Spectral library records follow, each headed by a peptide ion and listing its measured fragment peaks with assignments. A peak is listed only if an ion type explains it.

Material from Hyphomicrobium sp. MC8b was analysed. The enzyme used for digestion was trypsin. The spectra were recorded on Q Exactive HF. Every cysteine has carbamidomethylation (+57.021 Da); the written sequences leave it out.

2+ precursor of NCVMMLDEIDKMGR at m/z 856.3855
```text
275.0803 1.000 [b_2]
1338.6210 0.993 [y_11]
1207.5839 0.684 [y_10]
374.1483 0.664 [b_3]
1076.5455 0.631 [y_9]
963.4605 0.563 [y_8]
491.2755 0.551 [y_4]
175.1191 0.493 [y_1]
1437.6803 0.390 [y_12]
848.4323 0.327 [y_7]
719.3827 0.229 [y_6]
606.2991 0.188 [y_5]
```
Match confidence: high, 99%

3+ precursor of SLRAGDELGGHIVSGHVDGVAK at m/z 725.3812
```text
956.4838 1.000 [b_10]
547.2714 0.758 [b_11^2]
600.3065 0.422 [b_6]
968.5164 0.328 [y_10]
869.4429 0.281 [y_9]
218.1495 0.275 [y_2]
729.3561 0.253 [b_7]
928.4838 0.226 [a_10]
374.2396 0.127 [y_4]
167.0927 0.105 [internal GH-28]
489.2665 0.101 [y_5]
929.4727 0.099 [b_19^2]
1093.5416 0.095 [b_11]
899.4532 0.084 [b_9]
1081.6002 0.084 [y_11]
195.0878 0.078 [internal GH]
603.8139 0.073 [b_12^2]
173.1273 0.072 [a_2]
```
Match confidence: high, 99%

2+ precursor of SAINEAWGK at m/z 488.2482
```text
86.0969 1.000 [L/I immonium]
131.0815 0.472 [a_2]
159.0760 0.191 [b_2]
390.2136 0.189 [y_3]
315.1296 0.188 [internal NEA]
204.1342 0.173 [y_2]
244.0921 0.157 [internal NE]
704.3347 0.141 [y_6]
129.1024 0.140 [y_1-18]
159.0913 0.109 [W immonium]
84.0814 0.089 [K-17 immonium]
461.2500 0.087 [y_4]
147.1124 0.078 [y_1]
87.0558 0.063 [N immonium]
590.2933 0.059 [y_5]
687.3045 0.045 [y_6-17]
228.1336 0.042 [internal IN]
130.0860 0.038 [y_1-17]
357.1747 0.033 [internal INE]
186.1231 0.032 [y_2-18]
84.0447 0.030 [E-18 immonium]
258.1211 0.026 [internal AW]
817.4158 0.026 [y_7]
102.0552 0.025 [E immonium]
572.2852 0.015 [y_5-18]
216.0965 0.015 [internal NE-28]
```
Match confidence: high, 99%

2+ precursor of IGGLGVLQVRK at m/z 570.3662
```text
129.1022 1.000 [y_1-18]
84.0813 0.728 [K-17 immonium]
86.0969 0.726 [L/I immonium]
799.5160 0.275 [y_7]
228.1342 0.218 [b_3]
643.4258 0.177 [y_5]
1026.6383 0.152 [y_10]
143.1176 0.129 [a_2]
147.1132 0.125 [y_1]
171.1136 0.115 [b_2]
130.0862 0.105 [y_1-17]
530.3390 0.077 [y_4]
84.0447 0.063 [Q-17 immonium]
513.8228 0.061 [y_10^2]
112.0871 0.036 [R-17 immonium]
129.1131 0.035 [R immonium]
```
Match confidence: high, 99%

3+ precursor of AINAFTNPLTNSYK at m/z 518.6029
```text
157.1333 1.000 [a_2]
120.0807 0.785 [F immonium]
129.1020 0.459 [y_1-18]
612.2961 0.429 [y_5]
136.0760 0.296 [Y immonium]
185.1274 0.283 [b_2]
822.4304 0.273 [y_7]
147.1123 0.221 [y_1]
299.1686 0.214 [b_3]
511.2476 0.134 [y_4]
397.2089 0.134 [y_3]
310.1768 0.133 [y_2]
370.2072 0.133 [b_4]
130.0860 0.132 [y_1-17]
725.3762 0.129 [y_6]
333.1531 0.125 [internal NAF]
411.7217 0.110 [y_7^2]
```
Match confidence: high, 99%